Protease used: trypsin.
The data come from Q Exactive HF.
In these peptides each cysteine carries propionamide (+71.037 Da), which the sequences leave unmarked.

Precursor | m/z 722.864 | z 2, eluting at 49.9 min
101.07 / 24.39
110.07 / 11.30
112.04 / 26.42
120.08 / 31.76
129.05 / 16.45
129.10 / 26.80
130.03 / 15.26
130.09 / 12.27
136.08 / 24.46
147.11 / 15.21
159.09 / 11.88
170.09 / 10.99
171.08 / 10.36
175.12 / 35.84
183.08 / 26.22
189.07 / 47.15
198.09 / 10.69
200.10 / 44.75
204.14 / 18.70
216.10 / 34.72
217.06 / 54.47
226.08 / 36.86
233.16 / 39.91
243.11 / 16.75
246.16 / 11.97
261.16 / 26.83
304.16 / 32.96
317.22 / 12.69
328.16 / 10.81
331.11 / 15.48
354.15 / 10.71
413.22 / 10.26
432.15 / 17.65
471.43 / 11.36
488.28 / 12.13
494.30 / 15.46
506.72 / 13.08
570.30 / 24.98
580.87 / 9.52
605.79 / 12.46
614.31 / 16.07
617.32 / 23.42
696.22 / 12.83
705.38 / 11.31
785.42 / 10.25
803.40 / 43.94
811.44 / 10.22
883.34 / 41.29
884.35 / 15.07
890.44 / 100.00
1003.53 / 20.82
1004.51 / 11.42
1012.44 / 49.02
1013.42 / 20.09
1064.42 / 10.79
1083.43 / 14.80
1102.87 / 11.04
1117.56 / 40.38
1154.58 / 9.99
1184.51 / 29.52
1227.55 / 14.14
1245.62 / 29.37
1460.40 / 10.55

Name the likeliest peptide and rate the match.
AQQNLSWEEIAR (99%)

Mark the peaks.
| m/z | ion |
|---|---|
| 101.07 | Imm-Q |
| 159.09 | Imm-W |
| 175.12 | y1 |
| 183.08 | b2-NH3 |
| 200.10 | b2 |
| 246.16 | y2 |
| 328.16 | b3 |
| 488.28 | y4 |
| 614.31 | y10-H2O²⁺ |
| 617.32 | y5 |
| 803.40 | y6 |
| 890.44 | y7 |
| 1117.56 | y9 |
| 1245.62 | y10 |

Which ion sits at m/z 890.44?
m/z 890.44 is identified as y7, representing the last 7 residues (SWEEIAR), charge 1+.

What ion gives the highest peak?
The m/z 890.44 peak is y7, meaning the last 7 residues (SWEEIAR), charge 1+.